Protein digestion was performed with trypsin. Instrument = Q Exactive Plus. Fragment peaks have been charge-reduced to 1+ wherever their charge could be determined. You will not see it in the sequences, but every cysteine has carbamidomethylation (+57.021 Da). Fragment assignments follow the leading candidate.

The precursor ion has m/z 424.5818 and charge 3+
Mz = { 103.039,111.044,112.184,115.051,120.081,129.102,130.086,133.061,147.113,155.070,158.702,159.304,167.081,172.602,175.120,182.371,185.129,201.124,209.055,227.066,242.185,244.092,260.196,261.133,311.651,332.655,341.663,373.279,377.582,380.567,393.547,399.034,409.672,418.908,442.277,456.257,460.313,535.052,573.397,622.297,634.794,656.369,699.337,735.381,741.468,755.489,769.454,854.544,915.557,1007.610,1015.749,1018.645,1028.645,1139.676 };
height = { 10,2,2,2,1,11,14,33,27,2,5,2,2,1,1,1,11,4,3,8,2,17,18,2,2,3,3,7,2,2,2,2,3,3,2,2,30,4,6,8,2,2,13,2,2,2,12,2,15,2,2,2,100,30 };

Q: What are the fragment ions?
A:
* 147.113 = y(1)
* 260.196 = y(2)
* 373.279 = y(3)
* 460.313 = y(4)
* 573.397 = y(5)
* 915.557 = y(8)
* 1028.645 = y(9)
* 244.092 = b(2)
* 699.337 = b(6)
* 129.102 = y(1)-H2O
* 130.086 = y(1)-NH3
* 242.185 = y(2)-H2O
* 1139.676 = y(10)-NH3
* 227.066 = b(2)-NH3
* 341.663 = b(6)-NH3++
* 418.908 = precursor-NH3+++
* 201.124 = IS internal
* 456.257 = LRAD internal

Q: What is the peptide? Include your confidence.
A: DQLRADISIIK 99%